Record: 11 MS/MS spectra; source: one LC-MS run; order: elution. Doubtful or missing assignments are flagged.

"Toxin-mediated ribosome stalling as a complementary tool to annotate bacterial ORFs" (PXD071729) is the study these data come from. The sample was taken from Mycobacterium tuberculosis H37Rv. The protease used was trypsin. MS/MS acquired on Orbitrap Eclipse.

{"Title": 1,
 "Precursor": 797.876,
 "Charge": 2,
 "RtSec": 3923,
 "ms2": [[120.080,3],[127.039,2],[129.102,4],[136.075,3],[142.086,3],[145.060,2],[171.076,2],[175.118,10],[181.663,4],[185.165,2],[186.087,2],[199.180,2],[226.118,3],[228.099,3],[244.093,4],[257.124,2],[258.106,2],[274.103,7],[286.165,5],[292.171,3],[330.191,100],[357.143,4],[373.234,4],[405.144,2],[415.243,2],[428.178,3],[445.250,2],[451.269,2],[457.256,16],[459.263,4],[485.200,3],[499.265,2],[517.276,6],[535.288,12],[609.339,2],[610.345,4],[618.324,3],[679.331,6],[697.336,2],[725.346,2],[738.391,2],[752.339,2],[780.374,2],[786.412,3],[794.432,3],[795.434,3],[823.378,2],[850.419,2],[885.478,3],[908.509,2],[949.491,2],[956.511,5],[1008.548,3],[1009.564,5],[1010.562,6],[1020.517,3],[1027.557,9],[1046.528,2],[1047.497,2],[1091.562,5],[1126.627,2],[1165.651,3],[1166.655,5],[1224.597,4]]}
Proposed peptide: SGEMVAAVM(+15.99)QEGLTR
Certainty: likely
Other candidates: none
Peaks accounted for: y1 175.12; y10-CH4SO 1027.56; b3 274.10; y10 1091.56; y9-CH4SO 956.51; y7-CH4SO 786.41; y9 1020.52; y8-CH4SO 885.48; b4 405.14; y8 949.49; b2 145.06; y11-CH4SO 1126.63; y7 850.42

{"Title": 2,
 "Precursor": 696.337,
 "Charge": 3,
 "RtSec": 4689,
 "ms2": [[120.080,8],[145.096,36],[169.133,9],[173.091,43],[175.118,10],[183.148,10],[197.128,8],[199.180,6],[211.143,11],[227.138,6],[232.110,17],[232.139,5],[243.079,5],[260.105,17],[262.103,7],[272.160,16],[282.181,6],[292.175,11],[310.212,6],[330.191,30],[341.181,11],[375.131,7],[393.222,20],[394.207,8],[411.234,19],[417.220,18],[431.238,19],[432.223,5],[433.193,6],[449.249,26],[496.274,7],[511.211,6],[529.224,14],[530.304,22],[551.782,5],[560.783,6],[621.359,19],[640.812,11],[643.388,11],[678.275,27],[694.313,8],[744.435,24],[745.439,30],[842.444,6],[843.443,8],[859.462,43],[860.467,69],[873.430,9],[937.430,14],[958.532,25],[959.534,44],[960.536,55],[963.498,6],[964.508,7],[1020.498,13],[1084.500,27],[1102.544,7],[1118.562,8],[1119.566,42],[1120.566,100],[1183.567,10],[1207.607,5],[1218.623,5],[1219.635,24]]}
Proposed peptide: not identified

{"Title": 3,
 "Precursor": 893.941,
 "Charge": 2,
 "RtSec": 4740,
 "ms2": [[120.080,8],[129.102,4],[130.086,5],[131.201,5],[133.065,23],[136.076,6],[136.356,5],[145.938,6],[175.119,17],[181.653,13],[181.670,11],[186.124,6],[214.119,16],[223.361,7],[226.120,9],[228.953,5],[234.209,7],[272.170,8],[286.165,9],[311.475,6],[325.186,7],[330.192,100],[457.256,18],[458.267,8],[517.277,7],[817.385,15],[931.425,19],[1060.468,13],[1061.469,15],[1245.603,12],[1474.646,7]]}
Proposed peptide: VNVGTAALENPQWC(+57.02)AR isolated at M+1
Certainty: very likely
Other candidates: none
Formula: C76H120N24O24S | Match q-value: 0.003
Peaks accounted for: y7 931.43; y1 175.12; b2 214.12; y6 817.39; y8 13C 1061.47; y8 1060.47; a2 186.12

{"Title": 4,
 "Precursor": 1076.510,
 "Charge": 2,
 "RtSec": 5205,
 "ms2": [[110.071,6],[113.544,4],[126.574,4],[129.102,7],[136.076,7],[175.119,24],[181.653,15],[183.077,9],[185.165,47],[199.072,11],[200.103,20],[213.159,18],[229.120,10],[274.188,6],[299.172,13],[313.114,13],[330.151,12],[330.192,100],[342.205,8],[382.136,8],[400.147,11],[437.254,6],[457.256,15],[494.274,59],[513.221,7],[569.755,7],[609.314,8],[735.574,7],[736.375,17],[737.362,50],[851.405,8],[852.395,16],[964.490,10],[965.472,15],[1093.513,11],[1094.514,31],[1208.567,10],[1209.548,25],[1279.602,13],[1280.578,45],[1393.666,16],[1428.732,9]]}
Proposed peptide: IVESGGSELADELDQN(+0.98)GYVR
Certainty: near certain
Other candidates: none
Formula: C90H142N24O37
Peaks accounted for: y4 494.27; y6 737.36; a2 185.17; y11 1280.58; y9 1094.51; y10 1209.55; y1 175.12; b2 213.16; y7 852.40; y12 1393.67; y8 965.47; VE internal 229.12; b3 342.21; imm(Y) 136.08; y3 437.25; y2 274.19

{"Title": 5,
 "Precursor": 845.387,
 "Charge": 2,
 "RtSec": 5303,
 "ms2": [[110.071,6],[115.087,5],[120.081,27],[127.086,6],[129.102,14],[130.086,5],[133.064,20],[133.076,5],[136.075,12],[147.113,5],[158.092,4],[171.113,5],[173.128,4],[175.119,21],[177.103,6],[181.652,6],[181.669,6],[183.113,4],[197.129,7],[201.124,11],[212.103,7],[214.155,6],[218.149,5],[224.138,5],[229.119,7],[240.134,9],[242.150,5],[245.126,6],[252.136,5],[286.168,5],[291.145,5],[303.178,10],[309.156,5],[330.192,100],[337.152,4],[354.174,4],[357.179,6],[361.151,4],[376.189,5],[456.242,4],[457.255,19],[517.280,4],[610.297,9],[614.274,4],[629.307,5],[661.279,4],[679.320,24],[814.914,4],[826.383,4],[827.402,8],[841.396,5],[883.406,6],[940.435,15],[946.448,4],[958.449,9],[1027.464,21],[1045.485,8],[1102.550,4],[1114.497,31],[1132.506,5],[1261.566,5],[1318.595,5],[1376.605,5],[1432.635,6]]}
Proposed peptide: not identified

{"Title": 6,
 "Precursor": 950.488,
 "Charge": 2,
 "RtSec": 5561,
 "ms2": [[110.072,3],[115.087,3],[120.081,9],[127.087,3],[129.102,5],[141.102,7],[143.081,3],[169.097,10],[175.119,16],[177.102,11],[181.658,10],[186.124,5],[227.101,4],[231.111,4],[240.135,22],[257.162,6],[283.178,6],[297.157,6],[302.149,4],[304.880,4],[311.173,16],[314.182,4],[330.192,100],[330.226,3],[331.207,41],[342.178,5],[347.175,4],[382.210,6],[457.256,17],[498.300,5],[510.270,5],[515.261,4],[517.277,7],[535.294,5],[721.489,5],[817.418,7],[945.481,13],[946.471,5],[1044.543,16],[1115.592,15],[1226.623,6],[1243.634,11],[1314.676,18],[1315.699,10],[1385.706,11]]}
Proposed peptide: GFAPAAAAQAVQTAAQN(+0.98)GVR
Certainty: very likely
Other candidates: none
Formula: C81H130N26O27
Peaks accounted for: y3 331.21; APA internal 240.14; y13 1314.68; APAA internal 311.17; y10 1044.54; y1 175.12; y11 1115.59; y9 945.48; y12 1243.63; a2 177.10; y14 1385.71; imm(F) 120.08; y8 817.42; y12-NH3 1226.62; y2-NH3 257.16; PAAAA internal 382.21; AAAQ internal 342.18; PAAAAQ internal 510.27; y3-NH3 314.18; b6 515.26

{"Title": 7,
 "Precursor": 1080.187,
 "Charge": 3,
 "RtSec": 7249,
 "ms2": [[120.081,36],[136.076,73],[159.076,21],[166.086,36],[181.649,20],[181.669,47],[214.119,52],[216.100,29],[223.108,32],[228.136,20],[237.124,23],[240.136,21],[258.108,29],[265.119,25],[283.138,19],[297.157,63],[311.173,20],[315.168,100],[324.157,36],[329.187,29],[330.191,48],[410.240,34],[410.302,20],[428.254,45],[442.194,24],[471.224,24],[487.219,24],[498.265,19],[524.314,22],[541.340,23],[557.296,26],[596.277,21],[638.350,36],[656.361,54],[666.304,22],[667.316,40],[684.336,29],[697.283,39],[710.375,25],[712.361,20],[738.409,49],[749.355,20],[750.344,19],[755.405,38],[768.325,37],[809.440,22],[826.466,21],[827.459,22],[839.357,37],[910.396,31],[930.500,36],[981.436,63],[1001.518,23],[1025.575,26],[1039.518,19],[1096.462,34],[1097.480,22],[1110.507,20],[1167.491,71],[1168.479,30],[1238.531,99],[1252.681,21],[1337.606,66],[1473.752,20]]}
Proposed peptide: none found

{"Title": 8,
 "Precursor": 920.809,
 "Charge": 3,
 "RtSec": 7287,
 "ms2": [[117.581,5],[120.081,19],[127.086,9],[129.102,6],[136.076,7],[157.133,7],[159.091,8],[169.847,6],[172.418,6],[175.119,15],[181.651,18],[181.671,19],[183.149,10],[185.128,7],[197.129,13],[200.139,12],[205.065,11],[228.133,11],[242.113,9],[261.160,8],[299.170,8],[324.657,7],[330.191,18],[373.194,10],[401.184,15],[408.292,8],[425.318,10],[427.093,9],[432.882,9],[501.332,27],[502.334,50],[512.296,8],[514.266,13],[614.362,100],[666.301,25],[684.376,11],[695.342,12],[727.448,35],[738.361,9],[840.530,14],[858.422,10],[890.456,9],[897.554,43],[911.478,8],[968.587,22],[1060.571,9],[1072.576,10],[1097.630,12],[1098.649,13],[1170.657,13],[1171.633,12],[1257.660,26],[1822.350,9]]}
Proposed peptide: GM(+15.99)PVLGIC(+57.02)NGFQVLC(+57.02)EAGLLPGALTR isolated at M+1
Certainty: very likely
Other candidates: none
Formula: C120H199N33O35S3 | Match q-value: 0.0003
Peaks accounted for: y6 614.36; y9 897.55; y7 727.45; y12 1257.66; y10 968.59; imm(F) 120.08; b4 401.18; y1 175.12; y8 840.53; PV internal 197.13; b5 514.27; QV-CO internal 200.14; y11 1097.63; b2 205.07; QV internal 228.13; b7 684.38; y6-NH3^2 299.17; AL internal 185.13; AL-CO internal 157.13

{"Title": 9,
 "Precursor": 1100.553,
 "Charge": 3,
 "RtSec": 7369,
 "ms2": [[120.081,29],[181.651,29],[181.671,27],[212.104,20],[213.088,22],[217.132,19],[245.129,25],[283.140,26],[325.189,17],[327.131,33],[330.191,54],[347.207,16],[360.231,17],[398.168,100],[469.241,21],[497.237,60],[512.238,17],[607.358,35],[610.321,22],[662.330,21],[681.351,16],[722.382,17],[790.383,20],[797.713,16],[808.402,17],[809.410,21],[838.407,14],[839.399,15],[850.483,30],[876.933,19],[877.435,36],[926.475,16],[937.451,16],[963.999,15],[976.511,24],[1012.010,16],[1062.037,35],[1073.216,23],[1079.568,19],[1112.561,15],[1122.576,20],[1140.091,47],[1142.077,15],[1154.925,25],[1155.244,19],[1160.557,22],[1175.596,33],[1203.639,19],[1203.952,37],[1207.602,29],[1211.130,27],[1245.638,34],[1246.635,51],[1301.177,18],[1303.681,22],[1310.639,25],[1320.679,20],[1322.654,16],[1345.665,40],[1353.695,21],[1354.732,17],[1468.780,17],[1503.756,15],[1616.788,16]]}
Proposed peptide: DPNAVLAEGLN(+0.98)FDQFSLFLQNDKDFLATR
Certainty: toss-up
Other candidates: DPNAVLAEGLNFDQFSLFLQNDKDFLATR isolated at M+1 (long shot); DPNAVLAEGLNFDQ(+0.98)FSLFLQNDKDFLATR (long shot)
Peaks accounted for, taking the likeliest candidate: b4 398.17; b5 497.24; y23^2 1345.67; y5 607.36; y21^2 1245.64; b3 327.13; y7 850.48; y10 1207.60; imm(F) 120.08; PNA internal 283.14; y19^2 1160.56; b2 213.09; y11-NH3 1303.68; b6 610.32; a5 469.24; y11 1320.68; y9 1079.57; y6 722.38; b7 681.35; y3 347.21; b27-H2O^2 1503.76

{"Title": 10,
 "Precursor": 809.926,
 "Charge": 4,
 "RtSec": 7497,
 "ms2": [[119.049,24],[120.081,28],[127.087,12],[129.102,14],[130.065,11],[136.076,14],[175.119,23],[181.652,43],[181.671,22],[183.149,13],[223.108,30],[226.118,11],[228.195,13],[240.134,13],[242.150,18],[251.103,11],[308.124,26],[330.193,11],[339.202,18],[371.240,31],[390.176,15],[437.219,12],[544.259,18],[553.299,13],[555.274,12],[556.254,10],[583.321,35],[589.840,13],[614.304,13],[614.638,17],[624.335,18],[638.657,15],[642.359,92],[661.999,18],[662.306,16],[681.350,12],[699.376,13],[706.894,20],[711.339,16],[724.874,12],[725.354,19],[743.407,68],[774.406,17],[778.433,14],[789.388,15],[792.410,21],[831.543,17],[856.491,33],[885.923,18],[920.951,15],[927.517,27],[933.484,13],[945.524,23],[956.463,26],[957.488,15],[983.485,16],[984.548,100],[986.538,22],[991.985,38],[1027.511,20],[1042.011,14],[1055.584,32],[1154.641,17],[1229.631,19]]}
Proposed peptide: SYGVQPDLVIGHSMGEVAAAVVAGALTPAEGLR isolated at M+1
Certainty: very likely
Other candidates: none
Formula: C142H231N39O45S | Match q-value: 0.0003
Peaks accounted for: y10 984.55; y6 642.36; y7 743.41; b20^2 991.99; y8 856.49; y11 1055.58; a2 223.11; y9 927.52; b19^2 956.46; b3 308.12; y1 175.12; VAA internal 242.15; y12 1154.64; b20-NH3^2 983.49; b18^2 920.95; imm(Y) 136.08; y20-NH3^2 933.48; b2 251.10; QP internal 226.12

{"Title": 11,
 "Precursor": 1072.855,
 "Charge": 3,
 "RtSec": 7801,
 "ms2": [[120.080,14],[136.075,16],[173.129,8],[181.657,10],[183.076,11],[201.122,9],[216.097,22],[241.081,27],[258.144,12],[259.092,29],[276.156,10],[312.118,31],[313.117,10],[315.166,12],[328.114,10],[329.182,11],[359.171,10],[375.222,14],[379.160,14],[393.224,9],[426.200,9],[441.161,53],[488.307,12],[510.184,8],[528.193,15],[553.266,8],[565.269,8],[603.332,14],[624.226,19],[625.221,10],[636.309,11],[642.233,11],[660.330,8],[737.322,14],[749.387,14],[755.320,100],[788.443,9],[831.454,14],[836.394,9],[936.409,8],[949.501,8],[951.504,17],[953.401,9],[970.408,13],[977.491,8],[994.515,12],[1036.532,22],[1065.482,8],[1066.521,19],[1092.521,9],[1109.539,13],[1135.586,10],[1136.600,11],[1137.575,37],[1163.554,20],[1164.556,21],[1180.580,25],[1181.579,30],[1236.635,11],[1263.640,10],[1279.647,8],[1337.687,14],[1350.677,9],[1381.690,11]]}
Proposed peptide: DSPASISSGTYSSLLN(+0.98)DAVSQVSSILAGDFAR
Certainty: very likely
Other candidates: none
Formula: C137H218N36O53
Peaks accounted for: y10 1036.53; imm(Y) 136.08; y7 749.39; imm(F) 120.08; y6 636.31; y24^2 1236.64; y12 1263.64; y11 1135.59; y13 1350.68; y3 393.22; y5 565.27; y9 949.50; b6-H2O 553.27